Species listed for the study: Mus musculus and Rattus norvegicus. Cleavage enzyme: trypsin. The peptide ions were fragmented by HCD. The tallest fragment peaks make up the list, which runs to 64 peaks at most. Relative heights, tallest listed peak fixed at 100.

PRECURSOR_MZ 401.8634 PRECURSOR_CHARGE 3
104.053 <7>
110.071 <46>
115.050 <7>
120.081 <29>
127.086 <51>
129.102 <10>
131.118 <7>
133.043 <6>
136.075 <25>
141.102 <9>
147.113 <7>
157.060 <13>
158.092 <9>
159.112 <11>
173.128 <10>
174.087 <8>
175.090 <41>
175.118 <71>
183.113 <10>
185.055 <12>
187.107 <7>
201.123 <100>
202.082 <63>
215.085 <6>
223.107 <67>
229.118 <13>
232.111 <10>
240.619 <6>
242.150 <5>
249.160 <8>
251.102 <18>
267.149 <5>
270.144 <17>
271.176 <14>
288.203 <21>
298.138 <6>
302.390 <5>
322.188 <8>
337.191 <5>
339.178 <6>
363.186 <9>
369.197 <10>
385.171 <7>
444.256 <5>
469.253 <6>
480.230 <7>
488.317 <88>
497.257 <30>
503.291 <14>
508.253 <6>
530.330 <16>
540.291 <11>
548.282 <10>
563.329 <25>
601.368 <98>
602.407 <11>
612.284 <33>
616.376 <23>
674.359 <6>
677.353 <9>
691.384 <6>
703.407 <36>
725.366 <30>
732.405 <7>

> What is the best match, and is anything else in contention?
#1 DLSYLDQGHR - 99%

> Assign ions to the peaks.
y1 = 175.118 | y3 = 369.197 | y4 = 497.257 | y5 = 612.284 | y6 = 725.366 | y6(2+) = 363.186 | b2 = 229.118 | y1-NH3 = 158.092 | y4-NH3 = 480.230 | y4-NH3(2+) = 240.619 | b3-H2O = 298.138 | a2 = 201.123 | imm. H = 110.071 | imm. Y = 136.075

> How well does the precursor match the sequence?
The calculated value is m/z 401.8633, and the resulting error is +0.3 ppm.

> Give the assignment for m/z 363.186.
The peak at m/z 363.186 belongs to y6(2+), i.e. the last 6 residues (LDQGHR), charge 2+.

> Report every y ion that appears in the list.
y1, y3, y4, y5 and y6.